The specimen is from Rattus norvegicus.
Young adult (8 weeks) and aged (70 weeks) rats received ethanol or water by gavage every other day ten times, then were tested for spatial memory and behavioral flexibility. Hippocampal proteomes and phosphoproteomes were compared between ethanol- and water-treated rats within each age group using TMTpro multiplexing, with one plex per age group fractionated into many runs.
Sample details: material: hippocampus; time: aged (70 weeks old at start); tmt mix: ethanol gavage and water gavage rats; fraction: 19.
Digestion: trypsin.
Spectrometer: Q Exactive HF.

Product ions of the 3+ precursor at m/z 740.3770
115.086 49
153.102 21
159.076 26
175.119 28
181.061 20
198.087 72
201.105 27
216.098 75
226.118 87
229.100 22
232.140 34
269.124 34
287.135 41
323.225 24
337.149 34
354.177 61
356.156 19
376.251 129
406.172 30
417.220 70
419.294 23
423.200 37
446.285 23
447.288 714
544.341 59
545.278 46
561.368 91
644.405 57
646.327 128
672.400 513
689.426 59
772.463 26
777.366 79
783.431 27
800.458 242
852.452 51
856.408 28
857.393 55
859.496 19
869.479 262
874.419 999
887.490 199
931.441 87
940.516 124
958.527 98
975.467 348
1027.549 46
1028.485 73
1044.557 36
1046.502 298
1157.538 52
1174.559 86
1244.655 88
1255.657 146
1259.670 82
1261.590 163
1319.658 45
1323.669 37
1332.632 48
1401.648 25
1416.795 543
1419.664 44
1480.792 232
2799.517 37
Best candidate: (tmtpro)-AAPQQSASQATPMTQGQGR (prob. 99%)
PTMs: a TMTpro tag on the N-terminus
Monoisotopic mass: 2218.1085 Da
Matched intensity: 77%
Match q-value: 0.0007
Peak labels: {"159.076": "int(SA)", "175.119": "y1", "198.087": "int(QS-H2O)", "201.105": "int(PM-CO)", "216.098": "int(QS)", "226.118": "int(PQ)", "229.100": "int(PM)", "232.140": "y2", "269.124": "int(QSA-H2O)", "287.135": "int(QSA)", "354.177": "int(PQQ)", "376.251": "b1", "417.220": "y4", "419.294": "a2", "447.288": "b2", "544.341": "b3", "545.278": "y5", "644.405": "a4", "646.327": "y6", "672.400": "b4", "772.463": "a5", "777.366": "y7", "783.431": "b5-NH3", "800.458": "b5", "856.408": "y8-H2O", "857.393": "y8-NH3", "859.496": "a6", "869.479": "b6-H2O", "874.419": "y8", "887.490": "b6", "940.516": "b7-H2O", "958.527": "b7", "975.467": "y9", "1027.549": "b8-H2O", "1028.485": "y10-H2O", "1046.502": "y10", "1157.538": "y11-NH3", "1174.559": "y11", "1244.655": "b10", "1261.590": "y12", "1332.632": "y13", "1401.648": "y14-H2O", "1419.664": "y14"}